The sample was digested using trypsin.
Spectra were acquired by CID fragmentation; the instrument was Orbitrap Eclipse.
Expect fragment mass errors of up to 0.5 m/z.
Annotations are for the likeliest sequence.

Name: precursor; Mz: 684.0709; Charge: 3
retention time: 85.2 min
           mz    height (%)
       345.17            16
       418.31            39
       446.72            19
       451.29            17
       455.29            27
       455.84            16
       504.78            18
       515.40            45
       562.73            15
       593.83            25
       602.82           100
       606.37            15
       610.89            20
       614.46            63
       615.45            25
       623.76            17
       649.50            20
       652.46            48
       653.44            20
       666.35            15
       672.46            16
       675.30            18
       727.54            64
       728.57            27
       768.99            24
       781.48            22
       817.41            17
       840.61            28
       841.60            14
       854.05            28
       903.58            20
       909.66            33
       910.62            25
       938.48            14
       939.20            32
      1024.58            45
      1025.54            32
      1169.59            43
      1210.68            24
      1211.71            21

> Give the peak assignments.
345.17 is y3 +VAR | 652.46 is y6 +HGI | 781.48 is y7 +E | 455.29 is y8(2+) +Q | 1024.58 is y9 +D | 1210.68 is y11 +SV | 817.41 is y15(2+) | 418.31 is b1 +(+304.21)-I | 614.46 is b3 +PV | 727.54 is b4 +L | 840.61 is b5 +I | 938.48 is b15(2+) | 515.40 is y5 or b2 | 562.73 is y10(2+) or b8-H2O(2+) | 909.66 is y8 or b6-H2O | 615.45 is b3+i | 653.44 is y6+i | 728.57 is b4+i | 841.60 is b5+i | 1025.54 is y9+i | 1211.71 is y11+i

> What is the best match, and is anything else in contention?
1) (+304.21)-IPVLISVDQEHGIVAR (99%)

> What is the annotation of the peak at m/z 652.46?
You are looking at y6 at m/z 652.46, which corresponds to the last 6 residues (HGIVAR), charge 1+.

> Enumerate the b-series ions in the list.
b1, b3, b4, b5 and b15.

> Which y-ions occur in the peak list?
y3, y6, y7, y8, y9, y11 and y15.

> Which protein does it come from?
beta-N-acetylhexosaminidase (KY5_2901, A0A291Q883), residues 102 to 117.